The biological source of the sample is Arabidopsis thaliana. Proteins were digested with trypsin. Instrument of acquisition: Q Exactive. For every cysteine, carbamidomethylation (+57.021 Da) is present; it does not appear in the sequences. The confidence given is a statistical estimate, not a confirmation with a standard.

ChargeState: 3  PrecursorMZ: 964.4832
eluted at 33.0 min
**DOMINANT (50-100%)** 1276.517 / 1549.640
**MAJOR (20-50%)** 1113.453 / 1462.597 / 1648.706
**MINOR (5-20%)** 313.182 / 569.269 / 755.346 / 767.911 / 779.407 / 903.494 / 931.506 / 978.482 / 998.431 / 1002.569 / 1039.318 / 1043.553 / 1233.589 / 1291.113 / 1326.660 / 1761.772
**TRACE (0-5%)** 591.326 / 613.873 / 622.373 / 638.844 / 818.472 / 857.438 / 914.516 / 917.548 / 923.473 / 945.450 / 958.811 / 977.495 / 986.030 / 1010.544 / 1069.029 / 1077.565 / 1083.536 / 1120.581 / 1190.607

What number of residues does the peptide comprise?
It contains 25 residues.

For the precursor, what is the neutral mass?
Neutral mass: 2890.428 Da; formula: (m/z − 1.00728) × 3.

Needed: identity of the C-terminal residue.
That is arginine (R).

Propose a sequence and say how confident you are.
{"AGIALSDKFVKLVSWYDNEWGYSSR": "high, 99%"}

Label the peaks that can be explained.
y(12): 1549.640
y(10): 1276.517
y(9): 1113.453
y(11): 1462.597
y(13): 1648.706
y(8): 998.431
b(10): 1002.569
y(14): 1761.772
y(20)(2+): 1233.589
y(6): 755.346
y(5): 569.269
b(4): 313.182
b(9): 903.494
b(21)(2+): 1190.607
b(12)(2+): 622.373
p-NH3(3+): 958.811
b(12)-NH3(2+): 613.873
y(15)(2+): 945.450

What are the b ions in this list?
b4, b9, b10, b12 and b21.

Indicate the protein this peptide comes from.
Glyceraldehyde-3-phosphate dehydrogenase GAPC2, cytosolic (GAPC2, Q9FX54), residues 303 to 327 (not unique: other genes encoding it, 6).

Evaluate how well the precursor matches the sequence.
The calculated m/z comes out at 964.4836, for an error of -0.4 ppm.